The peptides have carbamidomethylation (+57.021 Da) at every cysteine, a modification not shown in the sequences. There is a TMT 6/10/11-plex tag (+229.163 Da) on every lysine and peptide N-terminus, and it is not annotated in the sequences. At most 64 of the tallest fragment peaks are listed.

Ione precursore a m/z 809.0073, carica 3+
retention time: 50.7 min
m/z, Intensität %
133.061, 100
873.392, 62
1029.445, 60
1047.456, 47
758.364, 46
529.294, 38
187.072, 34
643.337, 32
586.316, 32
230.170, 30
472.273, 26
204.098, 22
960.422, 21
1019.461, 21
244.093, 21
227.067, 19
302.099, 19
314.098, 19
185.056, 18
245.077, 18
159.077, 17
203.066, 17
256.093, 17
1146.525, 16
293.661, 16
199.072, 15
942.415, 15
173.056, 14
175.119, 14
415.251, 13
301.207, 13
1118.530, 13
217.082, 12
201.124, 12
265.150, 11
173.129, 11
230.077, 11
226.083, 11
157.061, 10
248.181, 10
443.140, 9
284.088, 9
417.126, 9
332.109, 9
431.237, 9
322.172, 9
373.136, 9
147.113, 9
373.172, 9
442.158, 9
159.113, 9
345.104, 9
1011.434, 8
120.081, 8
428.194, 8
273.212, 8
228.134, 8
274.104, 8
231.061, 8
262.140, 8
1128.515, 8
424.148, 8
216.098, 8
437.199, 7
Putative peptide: AGGGGGGDDSSVQDESLDGEDSAN 0.99
PTMs: only the fixed ones
Monoisotopic mass: 2424.0000 Da
Backbone bonds with an ion: 13 of 23
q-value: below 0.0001
Protein match: Zipper, isoform I (zip, A0A0B4K7Q4)
Taxon: Drosophila melanogaster
Measured neutral mass: 2424.000 Da
Fragment annotation:
133.061	y(1)
159.077	int. SA
173.056	int. GD
173.129	int. SL-CO
185.056	int. DS-H2O
187.072	y(2)-NH3
199.072	int. ES-H2O
201.124	int. SL
203.066	int. DS
204.098	y(2)
216.098	int. QD-CO
217.082	int. ES
227.067	int. DE-H2O
228.134	int. VQ
230.077	int. GGD
230.170	tag ion
231.061	int. DD
244.093	int. QD
245.077	int. DE
273.212	a(1)
274.104	y(3)-NH3
284.088	int. DGE-H2O
301.207	b(1)
302.099	int. DGE
314.098	int. DES-H2O
332.109	int. DES
345.104	int. GGDD
373.136	int. QDE
373.172	int. SLDG
415.251	b(3)
417.126	int. DGED
472.273	b(4)
529.294	b(5)
586.316	b(6)
643.337	b(7)
758.364	b(8)
873.392	b(9)
942.415	b(10)-H2O
960.422	b(10)
1019.461	a(11)
1029.445	b(11)-H2O
1047.456	b(11)
1118.530	a(12)
1128.515	b(12)-H2O
1146.525	b(12)

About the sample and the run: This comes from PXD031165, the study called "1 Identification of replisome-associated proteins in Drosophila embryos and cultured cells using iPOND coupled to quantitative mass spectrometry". The origin of the sample is Drosophila melanogaster. Digestion was done with trypsin. Fragmentation by HCD.